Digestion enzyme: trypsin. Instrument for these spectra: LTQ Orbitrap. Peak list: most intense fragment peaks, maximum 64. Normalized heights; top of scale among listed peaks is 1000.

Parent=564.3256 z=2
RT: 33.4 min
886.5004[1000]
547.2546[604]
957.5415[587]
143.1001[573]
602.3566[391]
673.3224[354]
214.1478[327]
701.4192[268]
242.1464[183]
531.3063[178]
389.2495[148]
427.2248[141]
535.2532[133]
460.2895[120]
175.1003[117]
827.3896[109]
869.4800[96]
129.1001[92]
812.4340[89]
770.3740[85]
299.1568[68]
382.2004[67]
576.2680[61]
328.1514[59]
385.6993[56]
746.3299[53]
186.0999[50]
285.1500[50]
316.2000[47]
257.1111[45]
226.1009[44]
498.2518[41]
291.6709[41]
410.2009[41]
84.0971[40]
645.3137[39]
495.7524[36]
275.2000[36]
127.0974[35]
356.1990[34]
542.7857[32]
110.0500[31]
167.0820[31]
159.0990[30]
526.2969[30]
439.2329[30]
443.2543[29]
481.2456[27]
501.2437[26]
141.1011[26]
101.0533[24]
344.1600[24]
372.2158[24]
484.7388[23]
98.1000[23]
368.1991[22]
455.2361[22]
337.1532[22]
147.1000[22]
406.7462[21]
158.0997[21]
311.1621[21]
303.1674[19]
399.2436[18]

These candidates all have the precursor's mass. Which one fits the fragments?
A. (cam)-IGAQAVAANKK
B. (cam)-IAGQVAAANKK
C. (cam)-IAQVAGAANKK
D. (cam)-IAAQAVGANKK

B, that is, (cam)-IAGQVAAANKK.

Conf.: fairly high
Fragment annotation: 129.1001 = y1-H2O; 242.1464 = b2; 275.2000 = y2; 372.2158 = y3-NH3; 389.2495 = y3; 410.2009 = b4-NH3; 427.2248 = b4; 443.2543 = y4-NH3; 460.2895 = y4; 526.2969 = b5; 602.3566 = y6; 701.4192 = y7; 869.4800 = y9-NH3; 886.5004 = y9; 957.5415 = y10